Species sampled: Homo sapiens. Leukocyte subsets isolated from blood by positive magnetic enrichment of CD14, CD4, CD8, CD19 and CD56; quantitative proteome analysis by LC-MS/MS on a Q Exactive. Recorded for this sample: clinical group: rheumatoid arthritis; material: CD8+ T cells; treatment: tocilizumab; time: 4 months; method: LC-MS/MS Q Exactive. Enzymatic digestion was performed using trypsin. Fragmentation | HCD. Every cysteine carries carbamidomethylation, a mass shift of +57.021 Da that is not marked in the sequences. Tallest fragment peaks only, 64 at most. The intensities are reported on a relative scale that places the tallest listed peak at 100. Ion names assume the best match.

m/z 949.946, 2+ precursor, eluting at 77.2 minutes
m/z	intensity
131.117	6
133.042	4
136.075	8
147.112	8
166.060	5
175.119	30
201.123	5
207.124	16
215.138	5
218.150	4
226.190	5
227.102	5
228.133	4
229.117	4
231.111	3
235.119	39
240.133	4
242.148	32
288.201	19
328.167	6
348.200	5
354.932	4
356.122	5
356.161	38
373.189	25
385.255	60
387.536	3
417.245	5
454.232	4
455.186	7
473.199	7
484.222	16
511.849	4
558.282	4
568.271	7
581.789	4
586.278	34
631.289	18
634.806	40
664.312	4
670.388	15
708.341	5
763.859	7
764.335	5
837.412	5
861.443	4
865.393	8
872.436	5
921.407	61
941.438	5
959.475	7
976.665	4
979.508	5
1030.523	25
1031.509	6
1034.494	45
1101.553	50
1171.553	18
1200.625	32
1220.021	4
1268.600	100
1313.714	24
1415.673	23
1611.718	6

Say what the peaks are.
175.119,y(1) +R
288.201,y(2) +L
417.245,y(3) +E
921.407,y(7)
1034.494,y(8) +I
1171.553,y(9) +H
586.278,y(9) 2+
1268.600,y(10) +P
634.806,y(10) 2+
1415.673,y(11) +F
708.341,y(11) 2+
356.161,b(3) +(pyro)-QML
484.222,b(4) +Q
631.289,b(5) +F
865.393,b(7) +PH
763.859,y(12)-NH3 2+
328.167,a(3)
941.438,prec-NH3 2+
201.123,IS internal
207.124,PH-CO internal
235.119,PH internal
242.148,LQ internal
348.200,PHI internal
373.189,MLQ internal
133.042,imm(C(cam))

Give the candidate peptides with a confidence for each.
(pyro)-QMLQFPHISQCEELR
Estimated probability: 99%

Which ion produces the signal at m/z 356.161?
m/z 356.161 = b(3); the first 3 residues (QML), charge 1+.

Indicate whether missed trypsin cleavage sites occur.
No, none.